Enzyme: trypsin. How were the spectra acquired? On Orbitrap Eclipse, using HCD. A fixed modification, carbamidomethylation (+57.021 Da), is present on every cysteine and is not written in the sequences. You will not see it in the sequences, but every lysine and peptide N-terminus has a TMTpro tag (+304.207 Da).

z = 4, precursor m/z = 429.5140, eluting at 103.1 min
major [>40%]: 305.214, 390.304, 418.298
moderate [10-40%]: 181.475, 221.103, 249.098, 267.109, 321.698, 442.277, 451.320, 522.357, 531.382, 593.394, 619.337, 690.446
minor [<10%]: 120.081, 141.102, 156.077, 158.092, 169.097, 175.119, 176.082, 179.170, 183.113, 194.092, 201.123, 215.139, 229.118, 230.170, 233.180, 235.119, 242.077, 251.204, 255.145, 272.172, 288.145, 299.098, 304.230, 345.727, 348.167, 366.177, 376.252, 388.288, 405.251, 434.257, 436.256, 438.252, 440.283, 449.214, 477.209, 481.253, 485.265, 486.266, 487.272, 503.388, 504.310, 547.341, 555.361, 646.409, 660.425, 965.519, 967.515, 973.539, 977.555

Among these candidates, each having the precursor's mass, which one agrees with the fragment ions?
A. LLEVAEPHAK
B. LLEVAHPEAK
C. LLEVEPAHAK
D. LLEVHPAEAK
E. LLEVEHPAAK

Which one? E, LLEVEHPAAK.

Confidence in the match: confident, 99%
Peak assignments:
141.102: internal PA-CO
169.097: internal PA
201.123: internal EV-CO
229.118: internal EV
235.119: internal HP
249.098: internal EH-H2O
267.109: internal EH
305.214: whole tag
345.727: y_4^2+
348.167: internal VEH-H2O
366.177: internal VEH
390.304: a_1
418.298: b_1
451.320: y_1
503.388: a_2
522.357: y_2
531.382: b_2
593.394: y_3
660.425: b_3
690.446: y_4